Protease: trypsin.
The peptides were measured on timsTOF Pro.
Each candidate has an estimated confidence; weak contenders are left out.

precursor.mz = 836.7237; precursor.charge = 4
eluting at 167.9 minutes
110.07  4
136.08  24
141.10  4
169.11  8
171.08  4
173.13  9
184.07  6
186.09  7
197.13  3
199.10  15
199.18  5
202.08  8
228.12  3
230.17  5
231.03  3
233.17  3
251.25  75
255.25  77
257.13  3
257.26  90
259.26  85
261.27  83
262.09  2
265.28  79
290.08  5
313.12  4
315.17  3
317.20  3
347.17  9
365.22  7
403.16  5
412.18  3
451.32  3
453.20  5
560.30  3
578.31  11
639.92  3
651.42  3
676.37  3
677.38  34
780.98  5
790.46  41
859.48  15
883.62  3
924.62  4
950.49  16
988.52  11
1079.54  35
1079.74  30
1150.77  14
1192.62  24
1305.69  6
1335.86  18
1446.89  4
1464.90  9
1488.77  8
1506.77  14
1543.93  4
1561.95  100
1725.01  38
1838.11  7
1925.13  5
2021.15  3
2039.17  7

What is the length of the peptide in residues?
Residues: 22.

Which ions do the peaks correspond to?
y1 +K[+304.2071] at 451.32, y2 +K[+304.2071] at 883.62, y4 +PV at 1079.74, y5 +A at 1150.77, y6^2 +Q at 639.92, y7 +G at 1335.86, y8 +E at 1464.90, y9 +P at 1561.95, y10 +Y at 1725.01, y11 +L at 1838.11, y12 +S at 1925.13, y13 +N at 2039.17, b3 +[+304.2071]-DGT at 578.31, b4 +V at 677.38, b5 +L at 790.46, b6 +C[+57.0215] at 950.49, b7 +E at 1079.54, b8 +L at 1192.62, b11 +INS at 1506.77, y8-18 at 1446.89, y9-18 at 1543.93, b3-18 at 560.30, b11-18 at 1488.77, internal-NS-18 at 184.07, internal-GQ at 186.09, internal-PV at 197.13, internal-NS at 202.08, internal-GQA at 257.13, internal-C[+57.0215]E-28 at 262.09, internal-C[+57.0215]E at 290.08, internal-INS at 315.17, internal-LC[+57.0215]E at 403.16, internal-PEGQ at 412.18, imm(Y) at 136.08

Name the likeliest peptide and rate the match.
* [+304.2071]-DGTVLC[+57.0215]ELINSLYPEGQAPVK[+304.2071]K[+304.2071] (confidence 99%)

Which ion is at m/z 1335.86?
You are looking at y7 at m/z 1335.86, which corresponds to the last 7 residues (GQAPVKK), charge 1+.

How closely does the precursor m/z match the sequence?
theoretical_mz=836.7243; error=-0.7 ppm.

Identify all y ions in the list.
y1, y2, y4, y5, y6, y7, y8, y9, y10, y11, y12 and y13.

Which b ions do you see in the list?
b3, b4, b5, b6, b7, b8 and b11.